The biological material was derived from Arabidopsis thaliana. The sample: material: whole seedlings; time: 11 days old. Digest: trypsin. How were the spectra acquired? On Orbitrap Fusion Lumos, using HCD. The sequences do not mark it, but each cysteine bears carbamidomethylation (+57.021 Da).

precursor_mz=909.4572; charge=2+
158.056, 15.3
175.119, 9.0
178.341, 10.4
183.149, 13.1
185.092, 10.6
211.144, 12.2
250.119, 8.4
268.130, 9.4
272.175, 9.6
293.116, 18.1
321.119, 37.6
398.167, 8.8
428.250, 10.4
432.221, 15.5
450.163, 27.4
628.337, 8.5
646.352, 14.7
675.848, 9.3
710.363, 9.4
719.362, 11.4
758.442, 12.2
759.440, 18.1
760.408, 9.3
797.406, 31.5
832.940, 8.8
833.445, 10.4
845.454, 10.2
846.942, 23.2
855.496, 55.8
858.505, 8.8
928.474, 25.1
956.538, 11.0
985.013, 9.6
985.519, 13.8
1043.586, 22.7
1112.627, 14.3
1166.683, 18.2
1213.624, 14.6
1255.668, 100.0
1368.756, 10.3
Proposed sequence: (carb)-NYELPDGQVITIGAER
Conf.: good
Molecular formula: C78H124N22O28 | Theoretical neutral mass: 1816.8955 Da | Matched intensity: 49% | Backbone bonds with an ion: 10 of 15 | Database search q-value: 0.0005 | Order not fixed by the main ion series: P5-D6, G7-Q8, T11-I12, G13-E15
Fragment ions: {"175.12": "y1", "432.22": "y4", "646.35": "y6", "759.44": "y7", "858.51": "y8", "1043.59": "y10", "1255.67": "y12", "628.34": "y12^2", "1368.76": "y13", "158.06": "b1", "321.12": "b2", "450.16": "b3", "183.15": "int(LP-CO)", "211.14": "int(LP)", "293.12": "int(YE)", "398.17": "int(PDGQ)"}